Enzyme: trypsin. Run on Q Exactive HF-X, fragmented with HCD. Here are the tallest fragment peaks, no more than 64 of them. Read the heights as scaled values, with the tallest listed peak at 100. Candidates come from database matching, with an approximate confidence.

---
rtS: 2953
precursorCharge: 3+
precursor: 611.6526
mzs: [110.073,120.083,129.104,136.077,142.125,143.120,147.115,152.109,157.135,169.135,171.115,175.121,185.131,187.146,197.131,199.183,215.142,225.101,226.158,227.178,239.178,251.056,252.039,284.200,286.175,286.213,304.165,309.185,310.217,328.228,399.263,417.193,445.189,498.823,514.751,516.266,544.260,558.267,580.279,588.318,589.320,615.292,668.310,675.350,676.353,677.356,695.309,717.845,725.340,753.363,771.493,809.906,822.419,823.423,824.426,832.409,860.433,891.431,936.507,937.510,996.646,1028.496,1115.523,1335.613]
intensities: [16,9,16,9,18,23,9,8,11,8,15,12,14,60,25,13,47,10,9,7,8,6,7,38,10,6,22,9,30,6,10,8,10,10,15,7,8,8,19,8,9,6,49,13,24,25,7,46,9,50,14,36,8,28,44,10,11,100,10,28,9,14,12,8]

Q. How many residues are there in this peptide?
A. Length: 16 residues.

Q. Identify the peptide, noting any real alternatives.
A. LTLAVGYSHPVDFEER [99%]

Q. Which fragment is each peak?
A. [(110.073, "imm H"), (120.083, "imm F"), (136.077, "imm Y"), (143.120, "internal AV-CO"), (157.135, "internal LA-CO"), (171.115, "internal AV"), (175.121, "y1"), (185.131, "internal LA"), (187.146, "a2"), (197.131, "b2-H2O"), (215.142, "b2"), (225.101, "internal SH"), (284.200, "internal LAV"), (304.165, "y2"), (310.217, "b3-H2O"), (328.228, "b3"), (399.263, "b4"), (445.189, "internal GYSH"), (514.751, "y8++"), (558.267, "y9++"), (580.279, "y4"), (668.310, "y11++"), (695.309, "y5"), (717.845, "y12++"), (753.363, "y13++"), (809.906, "y14++"), (860.433, "y15++"), (891.431, "y7"), (1028.496, "y8"), (1115.523, "y9"), (1335.613, "y11")]